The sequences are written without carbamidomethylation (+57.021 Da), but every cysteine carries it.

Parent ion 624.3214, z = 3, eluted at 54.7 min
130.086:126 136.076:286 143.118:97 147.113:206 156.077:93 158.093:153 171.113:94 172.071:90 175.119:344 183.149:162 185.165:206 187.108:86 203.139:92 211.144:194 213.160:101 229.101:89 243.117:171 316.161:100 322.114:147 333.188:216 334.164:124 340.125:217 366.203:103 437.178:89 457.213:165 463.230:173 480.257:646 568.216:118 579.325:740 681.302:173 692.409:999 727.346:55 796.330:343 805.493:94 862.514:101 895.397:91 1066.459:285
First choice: SDHPMIDVNGIIVFGTR
Confidence: almost certain, 99%
Chemical formula: C82H131N23O25S
Calculated monoisotopic mass: 1869.9407 Da
Precursor error: +0.9 ppm
Backbone bonds with an ion: 13 of 16
Species: Equus caballus
Measured neutral mass: 1869.942 Da
Order taken from the database: S1-H3, G15-T16
Identified fragments:
int GI-CO	143.12
y1-NH3	158.09
int GI	171.11
int NG	172.07
y1	175.12
int IV-CO	185.17
int IV	213.16
int PM	229.10
y3-NH3	316.16
b3-H2O	322.11
y3	333.19
b3	340.13
b4	437.18
int PMID	457.21
y4-NH3	463.23
y4	480.26
b5	568.22
y5	579.33
b6	681.30
y6	692.41
b7	796.33
y7	805.49
y8	862.51
b8	895.40
b10	1066.46

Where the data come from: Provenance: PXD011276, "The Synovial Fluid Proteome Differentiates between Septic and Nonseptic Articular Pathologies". Biological source: Equus caballus. The study profiles the equine synovial fluid proteome to find protein markers that separate septic from non-septic joint disease, and osteoarthritis from osteochondrosis. Synovial fluid from clinically diagnosed horses and from healthy abattoir joints was compared by label-free quantitative proteomics. The runs here cover the healthy, osteoarthritis and osteochondrosis groups. Conditions of this sample: material: synovial fluid; health: osteoarthritis; extract: ProteoMiner low-abundance protein enrichment, on-bead tryptic digest. Digestion enzyme: trypsin. Instrument = Q Exactive.